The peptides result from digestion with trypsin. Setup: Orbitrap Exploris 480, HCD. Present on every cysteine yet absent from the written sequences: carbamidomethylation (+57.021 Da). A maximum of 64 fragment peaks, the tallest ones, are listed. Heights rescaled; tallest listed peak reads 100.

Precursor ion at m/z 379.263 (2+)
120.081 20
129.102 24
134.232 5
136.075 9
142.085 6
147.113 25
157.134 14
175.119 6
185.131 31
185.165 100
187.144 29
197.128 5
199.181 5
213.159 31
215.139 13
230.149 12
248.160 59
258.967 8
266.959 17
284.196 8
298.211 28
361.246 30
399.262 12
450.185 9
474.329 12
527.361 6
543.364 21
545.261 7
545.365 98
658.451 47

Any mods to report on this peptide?
No reportable modification.

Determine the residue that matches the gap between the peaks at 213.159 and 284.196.
Observed 71.037, residue mass 71.037, matched to alanine (A).

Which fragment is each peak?
y1 +K at 147.113, y2 +T at 248.160, y3 +L at 361.246, y4 +L at 474.329, y5 +A at 545.365, y6 +L at 658.451, b2 +VL at 213.159, b3 +A at 284.196, y1-H2O at 129.102, y2-H2O at 230.149, a2 at 185.165, internal LT-CO at 187.144, internal LT-H2O at 197.128, internal LT at 215.139, internal LAL at 298.211, internal ALLT at 399.262

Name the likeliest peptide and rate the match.
VLALLTK
How sure: 99%
Other possibilities: -

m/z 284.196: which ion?
m/z 284.196 represents b3, namely the first 3 residues (VLA), charge 1+.

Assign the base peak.
You are looking at a2 at m/z 185.165, which corresponds to the first 2 residues (VL), charge 1+, minus CO.

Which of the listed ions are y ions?
y1, y2, y3, y4, y5 and y6.